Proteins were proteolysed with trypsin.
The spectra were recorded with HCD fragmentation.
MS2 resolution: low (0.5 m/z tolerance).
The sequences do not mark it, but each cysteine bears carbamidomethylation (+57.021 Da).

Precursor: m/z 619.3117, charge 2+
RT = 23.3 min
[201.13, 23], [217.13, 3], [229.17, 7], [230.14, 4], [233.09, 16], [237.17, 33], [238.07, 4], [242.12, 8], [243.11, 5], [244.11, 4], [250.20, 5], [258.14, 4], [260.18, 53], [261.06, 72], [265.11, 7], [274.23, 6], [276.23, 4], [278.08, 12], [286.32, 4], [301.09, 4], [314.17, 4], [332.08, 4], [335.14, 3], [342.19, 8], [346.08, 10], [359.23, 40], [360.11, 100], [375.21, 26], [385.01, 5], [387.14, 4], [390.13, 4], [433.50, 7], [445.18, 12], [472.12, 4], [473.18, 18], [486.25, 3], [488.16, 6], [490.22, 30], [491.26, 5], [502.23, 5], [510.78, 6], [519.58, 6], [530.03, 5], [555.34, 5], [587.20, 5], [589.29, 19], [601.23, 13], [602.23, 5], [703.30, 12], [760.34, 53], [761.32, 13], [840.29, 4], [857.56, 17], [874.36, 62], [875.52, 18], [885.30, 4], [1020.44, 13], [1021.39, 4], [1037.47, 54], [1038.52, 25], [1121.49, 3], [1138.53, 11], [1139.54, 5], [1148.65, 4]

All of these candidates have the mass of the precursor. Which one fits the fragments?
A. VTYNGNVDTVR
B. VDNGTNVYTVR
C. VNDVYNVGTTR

Option A, VTYNGNVDTVR. Matched b and y ion counts: 11 for A, 4 for B and 2 for C.

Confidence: confident, 99%
Peak labels: y2 (274.23); y3 (375.21); y4 (490.22); y5 (589.29); y6 (703.30); y7 (760.34); y8 (874.36); y9 (1037.47); y10 (1138.53); b2 (201.13); y4-NH3 (473.18); y9-NH3 (1020.44); y10-NH3 (1121.49); b3-H2O (346.08); y4 iso1 (491.26); y7 iso1 (761.32); y8 iso1 (875.52); y9-NH3 iso1 (1021.39); y9 iso1 (1038.52); y10 iso1 (1139.54)